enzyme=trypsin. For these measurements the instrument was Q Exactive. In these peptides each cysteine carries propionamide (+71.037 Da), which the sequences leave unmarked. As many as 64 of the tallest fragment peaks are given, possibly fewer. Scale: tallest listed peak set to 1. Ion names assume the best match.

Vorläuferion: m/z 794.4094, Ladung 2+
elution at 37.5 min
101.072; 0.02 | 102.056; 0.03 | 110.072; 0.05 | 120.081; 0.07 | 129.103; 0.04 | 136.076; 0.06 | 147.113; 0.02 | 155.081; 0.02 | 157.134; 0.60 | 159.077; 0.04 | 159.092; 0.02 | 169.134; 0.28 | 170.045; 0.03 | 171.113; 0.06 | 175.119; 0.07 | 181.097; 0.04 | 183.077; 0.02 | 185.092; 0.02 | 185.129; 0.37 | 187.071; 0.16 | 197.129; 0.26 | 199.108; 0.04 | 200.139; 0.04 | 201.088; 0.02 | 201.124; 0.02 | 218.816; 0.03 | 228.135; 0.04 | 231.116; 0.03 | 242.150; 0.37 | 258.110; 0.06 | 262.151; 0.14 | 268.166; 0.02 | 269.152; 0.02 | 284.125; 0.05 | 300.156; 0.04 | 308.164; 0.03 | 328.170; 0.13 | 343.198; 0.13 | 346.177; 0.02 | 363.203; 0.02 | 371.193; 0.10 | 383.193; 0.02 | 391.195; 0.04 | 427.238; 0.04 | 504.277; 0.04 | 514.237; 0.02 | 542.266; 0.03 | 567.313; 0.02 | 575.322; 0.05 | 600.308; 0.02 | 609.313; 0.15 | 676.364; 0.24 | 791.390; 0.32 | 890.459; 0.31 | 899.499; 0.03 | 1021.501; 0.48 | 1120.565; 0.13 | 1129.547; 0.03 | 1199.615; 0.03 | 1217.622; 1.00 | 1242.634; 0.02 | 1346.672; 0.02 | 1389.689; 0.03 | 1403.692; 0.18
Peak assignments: 175.119 y1, 262.151 y2, 391.195 y3, 504.277 y4, 676.364 y6, 791.390 y7, 890.459 y8, 1021.501 y9, 1120.565 y10, 1217.622 y11, 609.313 y11²⁺, 1346.672 y12, 1403.692 y13, 185.129 b2, 242.150 b3, 371.193 b4, 567.313 b6, 1199.615 y11-H2O, 600.308 y11-H2O²⁺, 157.134 a2, 343.198 a4, 159.077 GE-CO internal, 169.134 PV-CO internal, 171.113 IG internal, 187.071 GE internal, 197.129 PV internal, 231.116 VM internal, 284.125 GEP internal, 300.156 IGE internal, 328.170 PVM internal, 383.193 GEPV internal, 427.238 PVMV internal, 542.266 PVMVD internal, 102.056 immonium E
Peptide call: AIGEPVMVDTALESR 99%
Modifications: none
Elemental formula: C67H114N18O24S
Intensity explained: 86%
Bond coverage: 12 of 14
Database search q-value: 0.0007
Observed mass: 1586.804 Da
Specificity: one end was not made by the enzyme